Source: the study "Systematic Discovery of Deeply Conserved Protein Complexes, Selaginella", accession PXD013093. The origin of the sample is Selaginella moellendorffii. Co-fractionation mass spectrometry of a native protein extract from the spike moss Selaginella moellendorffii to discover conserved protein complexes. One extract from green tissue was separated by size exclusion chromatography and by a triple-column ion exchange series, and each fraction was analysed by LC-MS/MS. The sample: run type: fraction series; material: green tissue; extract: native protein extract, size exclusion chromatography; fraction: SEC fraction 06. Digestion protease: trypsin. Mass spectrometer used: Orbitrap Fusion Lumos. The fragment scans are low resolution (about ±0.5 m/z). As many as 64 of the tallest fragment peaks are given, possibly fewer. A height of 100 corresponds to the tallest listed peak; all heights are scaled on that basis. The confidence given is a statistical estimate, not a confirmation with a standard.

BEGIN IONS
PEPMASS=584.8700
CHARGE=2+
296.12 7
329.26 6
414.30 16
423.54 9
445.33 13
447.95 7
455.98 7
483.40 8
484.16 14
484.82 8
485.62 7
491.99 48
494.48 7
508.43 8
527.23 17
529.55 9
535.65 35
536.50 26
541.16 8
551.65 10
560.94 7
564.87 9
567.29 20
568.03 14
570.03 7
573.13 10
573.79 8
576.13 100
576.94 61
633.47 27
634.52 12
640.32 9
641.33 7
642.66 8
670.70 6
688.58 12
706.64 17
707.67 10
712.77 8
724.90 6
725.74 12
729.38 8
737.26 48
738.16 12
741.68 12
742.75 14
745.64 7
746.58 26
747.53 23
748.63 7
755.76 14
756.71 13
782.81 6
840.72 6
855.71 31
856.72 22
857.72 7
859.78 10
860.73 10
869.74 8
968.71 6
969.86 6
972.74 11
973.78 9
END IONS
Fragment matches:
* 414.30 = y(4)
* 741.68 = y(7)
* 869.74 = y(8)
* 491.99 = y(9)(2+)
* 529.55 = b(5)
* 642.66 = b(6)
* 755.76 = b(7)
* 576.13 = prec-18(2+)
First choice: SVLQTLLPVAK
Assignment confidence: 99%
Modified residues: none
Monoisotopic mass: 1167.7227 Da
Share of listed intensity explained: 22%
Backbone bonds with an ion: 6 of 10
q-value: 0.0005
Precursor neutral mass: 1167.725 Da
Order not shown by the fragments: S1-V2, P8-K11